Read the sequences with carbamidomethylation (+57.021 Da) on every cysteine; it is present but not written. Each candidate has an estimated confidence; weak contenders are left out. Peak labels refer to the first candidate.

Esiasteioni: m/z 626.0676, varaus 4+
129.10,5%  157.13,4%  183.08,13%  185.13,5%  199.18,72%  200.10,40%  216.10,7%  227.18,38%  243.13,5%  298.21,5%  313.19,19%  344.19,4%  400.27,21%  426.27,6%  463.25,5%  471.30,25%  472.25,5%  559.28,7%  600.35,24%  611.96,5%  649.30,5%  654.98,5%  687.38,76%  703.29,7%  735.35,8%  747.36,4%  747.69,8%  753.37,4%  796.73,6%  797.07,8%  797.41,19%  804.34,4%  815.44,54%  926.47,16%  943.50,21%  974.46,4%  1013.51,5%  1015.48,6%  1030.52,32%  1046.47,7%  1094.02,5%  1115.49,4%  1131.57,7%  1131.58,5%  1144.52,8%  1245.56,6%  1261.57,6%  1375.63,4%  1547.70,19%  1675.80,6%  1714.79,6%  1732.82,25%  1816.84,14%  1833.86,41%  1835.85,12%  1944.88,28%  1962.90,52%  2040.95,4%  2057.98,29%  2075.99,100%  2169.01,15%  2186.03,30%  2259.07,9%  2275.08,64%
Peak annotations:
- y3, 400.27
- y4, 471.30
- y5, 600.35
- y6, 687.38
- y6++, 344.19
- y7, 815.44
- y8, 943.50
- y8++, 472.25
- y9, 1030.52
- y10, 1131.58
- y12, 1375.63
- y14, 1547.70
- y15, 1675.80
- y16, 1732.82
- y17, 1833.86
- y17+++, 611.96
- y18, 1962.90
- y18+++, 654.98
- y19, 2075.99
- y20+++, 735.35
- y21, 2275.08
- y22+++, 796.73
- b2, 227.18
- b3, 298.21
- b4, 426.27
- y1-H2O, 129.10
- y8-NH3, 926.47
- y8-H2O++, 463.25
- y9-NH3, 1013.51
- y16-H2O, 1714.79
- y17-NH3, 1816.84
- y18-H2O, 1944.88
- y19-H2O, 2057.98
- y20-H2O, 2186.03
- y20-NH3++, 1094.02
- a2, 199.18
- int. LA-CO, 157.13
- int. LA, 185.13
- int. AQ, 200.10
- int. SQ, 216.10
- int. LE, 243.13
- int. LAQ, 313.19
Match: ILAQLETGKGDDETSQQSEAPRK (prob. 0.99)
Mass error: +0.3 ppm
Bond coverage: 18 of 22
Residues the ladder does not order: G10-D11, D12-E13, P21-K23

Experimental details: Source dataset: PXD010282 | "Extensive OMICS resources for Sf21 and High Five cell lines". The study covers Spodoptera frugiperda and Trichoplusia ni. Conditions of this sample: strain: High Five; material: cells; extract: tryptic peptides, high pH reversed-phase prefractionated; method: MaxQuant Andromeda peak list, HCD FTMS. The proteins underwent trypsin digestion. Processing: isotope clusters collapsed and converted to charge 1; other peaks left as measured.